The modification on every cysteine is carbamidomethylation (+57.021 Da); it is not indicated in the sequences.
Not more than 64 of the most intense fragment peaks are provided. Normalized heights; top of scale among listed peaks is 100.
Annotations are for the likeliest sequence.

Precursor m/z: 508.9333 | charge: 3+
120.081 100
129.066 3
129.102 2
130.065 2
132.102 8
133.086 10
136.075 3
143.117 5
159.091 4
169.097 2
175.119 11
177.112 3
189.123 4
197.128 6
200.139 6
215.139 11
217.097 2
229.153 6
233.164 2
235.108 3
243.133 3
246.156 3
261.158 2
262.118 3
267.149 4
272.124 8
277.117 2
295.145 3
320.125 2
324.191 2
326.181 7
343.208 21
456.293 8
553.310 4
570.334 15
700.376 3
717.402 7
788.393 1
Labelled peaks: [(120.08, "immonium F"), (169.10, "internal PA"), (175.12, "y1"), (215.14, "a2"), (243.13, "b2"), (246.16, "y2"), (262.12, "internal FN"), (267.15, "internal FF-CO"), (272.12, "internal VGD"), (295.15, "internal FF"), (320.13, "internal GDF"), (324.19, "b3-H2O"), (326.18, "y3-NH3"), (343.21, "y3"), (456.29, "y4"), (553.31, "y5-NH3"), (570.33, "y5"), (700.38, "y6-NH3"), (717.40, "y6")]
Likeliest peptide: EIVGDFFFNLPAR
Assignment confidence: 0.99
Mods: none | Monoisotopic mass: 1523.7773 Da | Precursor error: +0.5 ppm | Cleavages seen: 7 of 12 | Species: Danio rerio | Order not fixed by the main ion series: E1-I2, V3-F7

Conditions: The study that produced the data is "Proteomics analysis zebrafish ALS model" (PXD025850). The sample under study is from Danio rerio. Conditions of this sample: material: whole larvae; time: 6 days post fertilization. Enzymatic digestion was performed using trypsin. Measurements were performed with Q Exactive as the instrument.